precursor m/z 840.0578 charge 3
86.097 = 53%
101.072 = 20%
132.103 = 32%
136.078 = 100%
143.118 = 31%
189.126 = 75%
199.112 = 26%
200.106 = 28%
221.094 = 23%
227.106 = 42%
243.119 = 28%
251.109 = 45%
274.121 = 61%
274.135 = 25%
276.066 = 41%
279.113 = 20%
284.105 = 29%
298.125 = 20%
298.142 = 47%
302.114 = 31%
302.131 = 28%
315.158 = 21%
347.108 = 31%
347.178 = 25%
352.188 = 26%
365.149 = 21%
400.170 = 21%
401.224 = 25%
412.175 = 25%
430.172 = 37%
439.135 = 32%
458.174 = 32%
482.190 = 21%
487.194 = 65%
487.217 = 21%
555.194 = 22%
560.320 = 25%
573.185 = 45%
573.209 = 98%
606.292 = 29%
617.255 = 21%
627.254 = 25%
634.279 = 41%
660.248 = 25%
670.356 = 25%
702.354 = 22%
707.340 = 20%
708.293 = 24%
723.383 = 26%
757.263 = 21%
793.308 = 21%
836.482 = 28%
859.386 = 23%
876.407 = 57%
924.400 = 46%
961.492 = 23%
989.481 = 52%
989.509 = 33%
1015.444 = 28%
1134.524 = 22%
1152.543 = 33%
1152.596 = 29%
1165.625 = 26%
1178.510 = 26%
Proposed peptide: DWQGFLELYLQNSPEAC[Carbamidomethyl]DYGL (good, 90%)
Formula: C114H160N26O37S; Backbone bonds with an ion: 11 of 20; Source protein: Glutathione S-transferase omega-1 (GSTO1, P78417); Neutral mass: 2517.152 Da
Ion assignments: 132.10 is y1 | 189.13 is y2 | 352.19 is y3 | 627.25 is y5 | 924.40 is y8 | 302.11 is b2 | 430.17 is b3 | 487.19 is b4 | 876.41 is b7 | 989.48 is b8 | 1152.54 is b9 | 284.11 is b2-H2O | 1134.52 is b9-H2O | 274.12 is a2 | 298.14 is int PEA | 458.17 is int PEAC[Carbamidomethyl] | 86.10 is imm. L/I | 101.07 is imm. Q | 136.08 is imm. Y

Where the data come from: Sample: Homo sapiens. Raw data were re-searched with three search engines and a combined score under target-decoy FDR control. Runs are repeated analyses of the same fibroblast line, with no experimental groups. Protease: trypsin. Instrument for these spectra: TripleTOF 5600.